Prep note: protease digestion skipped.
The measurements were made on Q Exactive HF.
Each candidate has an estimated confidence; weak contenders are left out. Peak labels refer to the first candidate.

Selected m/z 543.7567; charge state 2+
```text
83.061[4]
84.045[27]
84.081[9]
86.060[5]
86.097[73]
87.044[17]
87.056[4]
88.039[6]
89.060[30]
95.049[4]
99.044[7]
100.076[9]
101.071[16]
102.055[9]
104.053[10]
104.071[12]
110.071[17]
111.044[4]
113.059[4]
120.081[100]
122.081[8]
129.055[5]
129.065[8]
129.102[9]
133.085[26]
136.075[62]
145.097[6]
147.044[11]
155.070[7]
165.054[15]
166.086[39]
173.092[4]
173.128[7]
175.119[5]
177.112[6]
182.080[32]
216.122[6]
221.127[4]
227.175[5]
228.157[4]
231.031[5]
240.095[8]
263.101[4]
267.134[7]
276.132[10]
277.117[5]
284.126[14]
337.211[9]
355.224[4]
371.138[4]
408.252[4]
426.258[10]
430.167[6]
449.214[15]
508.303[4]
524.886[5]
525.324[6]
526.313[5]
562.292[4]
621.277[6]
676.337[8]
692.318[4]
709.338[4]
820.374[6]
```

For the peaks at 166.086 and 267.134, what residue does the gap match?
gap=101.048; residue=threonine (T); residue mass=101.048

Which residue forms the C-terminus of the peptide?
Phenylalanine, written F.

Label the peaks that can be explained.
m/z 166.086: y1
m/z 267.134: y2
m/z 240.095: b2
m/z 371.138: b3
m/z 621.277: b5
m/z 692.318: b6
m/z 820.374: b7
m/z 84.045: a1
m/z 86.097: imm. L/I
m/z 101.071: imm. Q
m/z 104.053: imm. M
m/z 110.071: imm. H
m/z 120.081: imm. F

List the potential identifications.
(-17.03)-QQMLHAQTF, high, 99%

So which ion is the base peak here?
The signal at m/z 120.081 is annotated imm. F: the immonium ion of phenylalanine.

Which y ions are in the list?
y1 and y2.